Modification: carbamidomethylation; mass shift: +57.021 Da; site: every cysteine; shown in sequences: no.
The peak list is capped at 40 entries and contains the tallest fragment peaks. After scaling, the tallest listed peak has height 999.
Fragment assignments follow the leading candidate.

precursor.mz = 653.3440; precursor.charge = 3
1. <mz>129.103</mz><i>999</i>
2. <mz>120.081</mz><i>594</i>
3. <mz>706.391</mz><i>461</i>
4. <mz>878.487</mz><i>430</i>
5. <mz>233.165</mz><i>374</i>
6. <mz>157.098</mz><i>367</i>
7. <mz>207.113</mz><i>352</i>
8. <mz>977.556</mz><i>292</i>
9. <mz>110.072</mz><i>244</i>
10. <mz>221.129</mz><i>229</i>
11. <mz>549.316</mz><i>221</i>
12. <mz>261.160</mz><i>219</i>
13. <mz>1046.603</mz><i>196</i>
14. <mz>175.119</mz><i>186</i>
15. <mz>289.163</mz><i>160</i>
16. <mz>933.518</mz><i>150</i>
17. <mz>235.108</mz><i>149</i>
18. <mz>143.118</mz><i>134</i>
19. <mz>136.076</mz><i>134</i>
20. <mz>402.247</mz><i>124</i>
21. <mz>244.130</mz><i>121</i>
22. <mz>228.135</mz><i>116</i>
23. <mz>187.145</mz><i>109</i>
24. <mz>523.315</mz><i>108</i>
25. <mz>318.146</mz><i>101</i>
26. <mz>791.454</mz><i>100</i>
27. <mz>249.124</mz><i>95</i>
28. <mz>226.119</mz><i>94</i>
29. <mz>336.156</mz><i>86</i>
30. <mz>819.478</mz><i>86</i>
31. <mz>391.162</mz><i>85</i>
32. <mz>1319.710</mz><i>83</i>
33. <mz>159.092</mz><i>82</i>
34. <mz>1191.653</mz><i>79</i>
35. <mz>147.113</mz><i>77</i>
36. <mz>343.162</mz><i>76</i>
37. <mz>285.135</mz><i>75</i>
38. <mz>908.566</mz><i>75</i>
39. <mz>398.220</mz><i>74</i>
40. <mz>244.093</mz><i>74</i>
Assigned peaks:
immonium F: 120.081
a2: 129.103
b2: 157.098
y1: 175.119
internal-SF-CO: 207.113
internal-FT-CO: 221.129
b3-H2O: 226.119
internal-LN: 228.135
internal-FL-CO: 233.165
internal-SF: 235.108
internal-GAD: 244.093
b3: 244.130
internal-FT: 249.124
internal-FL: 261.160
y2: 289.163
internal-SFT-H2O: 318.146
internal-SFT: 336.156
internal-GADV: 343.162
internal-FGAD: 391.162
y3: 402.247
y4: 549.316
y5: 791.454
y6: 878.487
y7: 977.556
y9: 1191.653
y11: 1319.710
Candidate sequences:
- GVSFTFGADVVSK[GG]FLNR (99%)
Mods: a diglycine remnant of ubiquitin on K13
Elemental formula: C89H136N24O26
Error: +2.3 ppm
Explained intensity: 74%
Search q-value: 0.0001
Protein match: Serine/threonine-protein phosphatase PP1-beta catalytic subunit (PPP1CB, P62140)
Position in protein: 221-237
Order taken from the database: G1-V2, F4-F6, G7-A8, D9-V10

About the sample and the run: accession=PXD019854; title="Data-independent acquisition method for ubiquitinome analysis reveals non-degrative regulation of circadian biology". The sample was obtained from Homo sapiens. Lysis in SDC buffer, reduction/alkylation, trypsin/LysC digestion; basic reversed-phase fractionation into 96 fractions concatenated into pools; K-ε-GG antibody diGly enrichment; nanoLC (50 cm C18) on Q Exactive HF-X, DDA Top12 HCD for library. Recorded for this sample: strain: U2OS; material: cells; treatment: MG132 (proteasome inhibitor); dose: 10 µM; time: 4 h; medium: DMEM with 10% fetal bovine serum; extract: diGly (K-ε-GG) antibody enrichment; fraction: pool P2. The peptides come from proteins digested with trypsin. Fragmentation: HCD.